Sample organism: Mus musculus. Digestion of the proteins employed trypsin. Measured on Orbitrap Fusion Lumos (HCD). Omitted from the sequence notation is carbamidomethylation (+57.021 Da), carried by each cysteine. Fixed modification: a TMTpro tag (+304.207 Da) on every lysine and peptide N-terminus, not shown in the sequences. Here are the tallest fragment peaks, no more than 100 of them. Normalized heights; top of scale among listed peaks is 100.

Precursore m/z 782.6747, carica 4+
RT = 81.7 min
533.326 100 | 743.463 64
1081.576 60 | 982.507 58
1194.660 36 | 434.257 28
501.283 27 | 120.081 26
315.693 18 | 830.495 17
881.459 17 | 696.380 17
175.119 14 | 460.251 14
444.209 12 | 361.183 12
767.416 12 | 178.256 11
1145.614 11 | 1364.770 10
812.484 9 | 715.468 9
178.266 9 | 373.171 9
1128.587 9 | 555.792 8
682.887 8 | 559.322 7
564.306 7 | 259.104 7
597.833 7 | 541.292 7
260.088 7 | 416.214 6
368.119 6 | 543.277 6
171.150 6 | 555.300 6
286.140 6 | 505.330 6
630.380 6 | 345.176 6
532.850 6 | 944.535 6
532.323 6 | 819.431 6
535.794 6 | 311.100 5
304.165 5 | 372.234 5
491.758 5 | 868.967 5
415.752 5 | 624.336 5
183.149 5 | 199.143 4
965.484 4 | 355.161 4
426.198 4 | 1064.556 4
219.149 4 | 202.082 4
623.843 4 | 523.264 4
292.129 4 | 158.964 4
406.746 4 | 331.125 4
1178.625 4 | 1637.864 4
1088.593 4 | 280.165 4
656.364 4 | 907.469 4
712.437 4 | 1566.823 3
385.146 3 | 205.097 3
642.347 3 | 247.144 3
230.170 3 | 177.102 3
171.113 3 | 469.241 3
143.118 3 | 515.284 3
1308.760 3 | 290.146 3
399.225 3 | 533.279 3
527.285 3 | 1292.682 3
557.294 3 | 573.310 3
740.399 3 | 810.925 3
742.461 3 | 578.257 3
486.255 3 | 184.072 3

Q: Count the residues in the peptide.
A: Its length is 28 residues.

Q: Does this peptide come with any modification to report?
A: No modifications to list.

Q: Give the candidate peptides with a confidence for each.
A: {"EVPISNGSGFVVASDGLIVTNAHVVADR": 0.99}

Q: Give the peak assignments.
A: 175.119 y1, 290.146 y2, 361.183 y3, 460.251 y4, 559.322 y5, 280.165 y5^2, 696.380 y6, 767.416 y7, 881.459 y8, 982.507 y9, 491.758 y9^2, 1081.576 y10, 541.292 y10^2, 1194.660 y11, 597.833 y11^2, 1364.770 y13, 682.887 y13^2, 740.399 y14^2, 1566.823 y15, 1637.864 y16, 819.431 y16^2, 868.967 y17^2, 434.257 b1, 533.326 b2, 630.380 b3, 743.463 b4, 830.495 b5, 944.535 b6, 1088.593 b8, 1145.614 b9, 1292.682 b10, 965.484 y9-NH3, 1064.556 y10-NH3, 810.925 y16-NH3^2, 812.484 b5-H2O, 1128.587 b9-NH3, 505.330 a2, 715.468 a4, 143.118 VA-CO internal, 171.113 VA internal, 171.150 VV-CO internal, 177.102 GF-CO internal, 184.072 SN-H2O internal, 199.143 VV internal, 202.082 SN internal, 205.097 GF internal, 219.149 FV-CO internal, 247.144 FV internal, 259.104 SNG internal, 260.088 SDG internal, 286.140 DGL internal, 292.129 SGF internal, 304.165 GFV internal, 331.125 ASDG internal, 373.171 VASD internal, 399.225 DGLI internal, 469.241 PISNG internal, 120.081 immonium F

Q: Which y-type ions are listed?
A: y1, y2, y3, y4, y5, y6, y7, y8, y9, y10, y11, y13, y14, y15, y16 and y17.